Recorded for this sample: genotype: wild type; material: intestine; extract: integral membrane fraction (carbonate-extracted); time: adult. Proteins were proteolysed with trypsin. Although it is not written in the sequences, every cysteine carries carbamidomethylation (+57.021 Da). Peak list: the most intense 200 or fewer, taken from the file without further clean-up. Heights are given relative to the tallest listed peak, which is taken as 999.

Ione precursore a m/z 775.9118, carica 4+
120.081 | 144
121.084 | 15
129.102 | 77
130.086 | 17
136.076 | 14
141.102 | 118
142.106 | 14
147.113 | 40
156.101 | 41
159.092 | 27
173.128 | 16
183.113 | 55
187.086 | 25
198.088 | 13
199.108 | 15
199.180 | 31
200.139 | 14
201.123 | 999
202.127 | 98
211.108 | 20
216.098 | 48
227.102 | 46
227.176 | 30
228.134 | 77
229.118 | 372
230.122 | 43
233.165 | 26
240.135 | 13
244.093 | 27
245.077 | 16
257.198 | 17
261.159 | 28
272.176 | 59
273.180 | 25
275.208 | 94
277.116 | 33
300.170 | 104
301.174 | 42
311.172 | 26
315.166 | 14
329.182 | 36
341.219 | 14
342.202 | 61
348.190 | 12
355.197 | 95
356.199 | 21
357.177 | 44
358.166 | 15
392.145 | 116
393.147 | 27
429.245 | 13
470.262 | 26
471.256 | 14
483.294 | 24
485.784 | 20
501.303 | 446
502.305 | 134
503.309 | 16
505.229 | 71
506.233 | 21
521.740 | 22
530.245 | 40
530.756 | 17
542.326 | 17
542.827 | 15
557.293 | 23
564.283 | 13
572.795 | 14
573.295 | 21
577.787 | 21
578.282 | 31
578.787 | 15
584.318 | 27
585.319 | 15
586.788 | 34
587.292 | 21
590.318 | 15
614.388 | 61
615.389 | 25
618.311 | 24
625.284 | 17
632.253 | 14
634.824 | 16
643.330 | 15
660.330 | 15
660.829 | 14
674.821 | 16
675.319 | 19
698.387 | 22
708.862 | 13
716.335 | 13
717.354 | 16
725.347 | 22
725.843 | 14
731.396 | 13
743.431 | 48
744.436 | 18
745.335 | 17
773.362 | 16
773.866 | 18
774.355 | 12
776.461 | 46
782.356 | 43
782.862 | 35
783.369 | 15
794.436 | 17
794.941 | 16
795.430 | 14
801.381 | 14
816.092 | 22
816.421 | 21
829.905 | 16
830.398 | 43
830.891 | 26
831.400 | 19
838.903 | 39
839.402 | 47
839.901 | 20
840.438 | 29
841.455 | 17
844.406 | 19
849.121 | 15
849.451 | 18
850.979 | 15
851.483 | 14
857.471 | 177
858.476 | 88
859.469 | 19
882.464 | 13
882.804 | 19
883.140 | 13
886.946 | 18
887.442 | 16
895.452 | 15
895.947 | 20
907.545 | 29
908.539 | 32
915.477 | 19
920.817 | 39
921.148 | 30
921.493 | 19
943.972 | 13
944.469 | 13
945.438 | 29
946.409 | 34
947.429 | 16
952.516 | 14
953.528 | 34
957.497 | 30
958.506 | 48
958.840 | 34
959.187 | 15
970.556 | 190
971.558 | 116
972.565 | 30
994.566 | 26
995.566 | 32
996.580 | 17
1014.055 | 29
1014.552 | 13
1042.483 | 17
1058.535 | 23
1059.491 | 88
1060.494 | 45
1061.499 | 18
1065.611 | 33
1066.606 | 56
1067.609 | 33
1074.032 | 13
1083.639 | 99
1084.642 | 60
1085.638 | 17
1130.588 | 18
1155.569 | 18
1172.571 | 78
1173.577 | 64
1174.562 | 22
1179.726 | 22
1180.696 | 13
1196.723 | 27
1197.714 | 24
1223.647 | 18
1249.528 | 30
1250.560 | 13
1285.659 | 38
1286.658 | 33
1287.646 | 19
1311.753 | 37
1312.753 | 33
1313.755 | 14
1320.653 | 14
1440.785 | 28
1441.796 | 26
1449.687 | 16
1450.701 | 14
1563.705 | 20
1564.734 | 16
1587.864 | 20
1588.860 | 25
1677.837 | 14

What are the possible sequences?
DILNTVADRCEILFEDLLLNEIPEKK
Estimated confidence: firm

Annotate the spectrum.
120.081 [Imm-F] | 121.084 [Imm-F isotope] | 129.102 [y1-H2O] | 130.086 [y1-NH3] | 147.113 [y1] | 198.088 [int NT-H2O] | 199.108 [int PE-CO] | 199.180 [int IL-CO] | 200.139 [int LN-CO] | 201.123 [a2] | 202.127 [a2 isotope] | 211.108 [b2-H2O] | 216.098 [int NT] | 227.102 [int PE] | 227.176 [int IL] | 228.134 [int LN] | 229.118 [b2] | 230.122 [b2 isotope] | 233.165 [int LF-CO] | 244.093 [int NE] | 245.077 [int ED] | 257.198 [y2-H2O] | 261.159 [int LF] | 275.208 [y2] | 277.116 [int FE] | 311.172 [int LNT-H2O] | 315.166 [int NTV] | 329.182 [int LNT] | 341.219 [int ILN] | 342.202 [b3] | 355.197 [int PEK] | 356.199 [int PEK isotope] | 357.177 [int LNE] | 392.145 [int FED] | 393.147 [int FED isotope] | 429.245 [y7++] | 470.262 [int LLNE] | 483.294 [y4-H2O] | 485.784 [y8++] | 501.303 [y4] | 502.305 [y4 isotope] | 503.309 [y4 2nd isotope] | 505.229 [int LFED] | 506.233 [int LFED isotope] | 542.326 [y9++] | 542.827 [y9++ isotope] | 557.293 [b5] | 614.388 [y5] | 615.389 [y5 isotope] | 743.431 [y6] | 744.436 [y6 isotope] | 794.436 [y13++] | 794.941 [y13++ isotope] | 840.438 [y7-NH3] | 850.979 [y14++] | 851.483 [y14++ isotope] | 857.471 [y7] | 858.476 [y7 isotope] | 882.464 [y22+++] | 882.804 [y22+++ isotope] | 883.140 [y22+++ 2nd isotope] | 953.528 [y8-NH3] | 970.556 [y8] | 971.558 [y8 isotope] | 972.565 [y8 2nd isotope] | 1066.606 [y9-NH3] | 1067.609 [y9-NH3 isotope] | 1083.639 [y9] | 1084.642 [y9 isotope] | 1085.638 [y9 2nd isotope] | 1196.723 [y10] | 1311.753 [y11] | 1312.753 [y11 isotope] | 1313.755 [y11 2nd isotope] | 1440.785 [y12] | 1441.796 [y12 isotope] | 1587.864 [y13] | 1588.860 [y13 isotope]
Likely also present: LWLGFDLTEAIASPILHVNSK (3+, m/z 775.43): 300.170 [b2] | 348.190 [y3] | 584.318 [y5] | 994.566 [y9] | 1065.611 [y10]